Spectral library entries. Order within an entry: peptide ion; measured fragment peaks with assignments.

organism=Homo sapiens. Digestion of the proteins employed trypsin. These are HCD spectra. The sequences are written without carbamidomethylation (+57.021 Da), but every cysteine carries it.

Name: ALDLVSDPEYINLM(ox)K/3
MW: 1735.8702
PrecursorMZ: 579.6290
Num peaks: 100
119.049 3
129.102 8 y1-H2O
130.086 3 y1-NH3
136.065 3
136.075 55 immonium Y
147.112 7 y1
157.133 100 a2
171.111 3
180.101 3
185.091 3 internal-DP-CO
185.128 40 b2
185.163 7 internal-LV-CO
187.107 3 internal-VS
199.107 18 internal-PE-CO
200.139 2 internal-IN-CO
201.123 40 internal-LD-CO
203.066 6 internal-SD
213.086 3 internal-DP
213.158 8 internal-LV
227.102 41 internal-PE
228.132 8 internal-IN
229.117 69 internal-LD
230.148 8 y2-CH4SO
239.173 2
249.159 17
276.135 2 y2-H2O
284.122 8 internal-VSD-H2O
284.195 8
294.147 29 y2
300.126 4
300.154 93 b3
300.187 4
302.131 3 internal-VSD
328.186 27 internal-DLV
341.217 3 internal-INL
342.128 8 internal-DPE
342.200 3 internal-LDL
343.232 6 y3-CH4SO
354.200 3
369.173 7
375.169 4 internal-NLM(ox)
385.243 22 a4
390.164 15 internal-PEY
391.195 8 internal-YIN
397.206 4
399.223 23
407.231 21 y3
408.230 3
413.237 31 b4
415.217 4 internal-DLVS
429.157 4 internal-SDPE
440.247 2
457.275 22 y4-CH4SO
467.286 3
468.241 6
471.259 2
480.262 16
484.195 7
484.307 13
494.228 3
503.255 18 y8-H2O 2+
504.250 9 y4-NH3
512.251 54
512.763 33
521.200 3
521.273 69 y4
526.246 3
530.246 2
569.774 3 y9 2+
570.279 4
570.357 26 y5-CH4SO
592.222 3
597.288 4
615.299 3
634.357 60 y5
645.324 2
650.345 3
696.353 12 b7-H2O
705.311 2
714.358 18 b7
730.375 3 internal-PEYINL
733.419 41 y6-CH4SO
797.418 71 y6
845.407 2
862.455 4
868.935 10 p 2+
898.905 2
908.446 8 y7-H2O
926.464 18 y7
940.454 11 b9
959.522 23 y8-CH4SO
960.509 11
1023.512 50 y8
1103.508 2 b10
1138.542 9 y9
1139.564 5
1161.571 9 y10-CH4SO
1225.568 24 y10
1414.599 2
1726.674 3
Est. probability: 0.99